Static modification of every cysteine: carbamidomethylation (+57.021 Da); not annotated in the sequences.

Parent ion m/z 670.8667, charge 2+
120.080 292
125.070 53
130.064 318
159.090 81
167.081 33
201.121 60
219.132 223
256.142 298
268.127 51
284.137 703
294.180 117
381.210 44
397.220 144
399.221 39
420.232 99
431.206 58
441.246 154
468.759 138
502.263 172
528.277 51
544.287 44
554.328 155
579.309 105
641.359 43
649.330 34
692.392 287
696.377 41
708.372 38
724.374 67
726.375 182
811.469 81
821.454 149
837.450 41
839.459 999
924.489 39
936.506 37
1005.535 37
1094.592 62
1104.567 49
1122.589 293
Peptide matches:
- IPTSPPVFPWLS, probability 0.90
Mods: none | Molecular formula: C67H97N13O16 | Theoretical neutral mass: 1339.7176 Da | Mass error: +0.9 ppm | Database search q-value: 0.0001 | From protein: C6H2-type domain-containing protein (AXG93_3017s1160, A0A176WJI3) | Residues: 429-440 | Protein's organism: Marchantia polymorpha
Assignments:
120.080 292 immonium F
125.070 53 ?
130.064 318 ?
159.090 81 immonium W
167.081 33 ?
201.121 60 y2-H2O+
219.132 223 y2+
256.142 298 internal-PW-CO
268.127 51 ?
284.137 703 internal-PW
294.180 117 b3-H2O+
381.210 44 b4-H2O+
397.220 144 internal-PWL
399.221 39 b4+
420.232 99 ?
431.206 58 internal-FPW
441.246 154 internal-PPVF
468.759 138 ?
502.263 172 y4+
528.277 51 ?
544.287 44 internal-FPWL
554.328 155 ?
579.309 105 internal-PTSPPV
641.359 43 ?
649.330 34 y5+
692.392 287 b7+
696.377 41 ?
708.372 38 ?
724.374 67 internal-PPVFPW
726.375 182 ?
811.469 81 a8+
821.454 149 b8-H2O+
837.450 41 ?
839.459 999 b8+
924.489 39 y8-H2O+
936.506 37 b9+
1005.535 37 ?
1094.592 62 a10+
1104.567 49 ?
1122.589 293 b10+

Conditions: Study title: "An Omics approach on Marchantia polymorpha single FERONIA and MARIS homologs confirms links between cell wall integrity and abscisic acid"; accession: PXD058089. Species of origin: Marchantia polymorpha. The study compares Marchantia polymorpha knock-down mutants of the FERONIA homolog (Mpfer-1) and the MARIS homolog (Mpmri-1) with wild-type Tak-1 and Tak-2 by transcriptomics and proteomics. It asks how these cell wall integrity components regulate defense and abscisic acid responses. Sample conditions: run type: fraction series; material: thallus with rhizoids; pooled conditions: Tak-1, Tak-2, Mpfer-1, Mpmri-1; extract: strong cation exchange fractionation; fraction: SCX fraction 7. Enzyme used for proteolysis: trypsin. Fragmentation was carried out by HCD, with Q Exactive Plus as the instrument.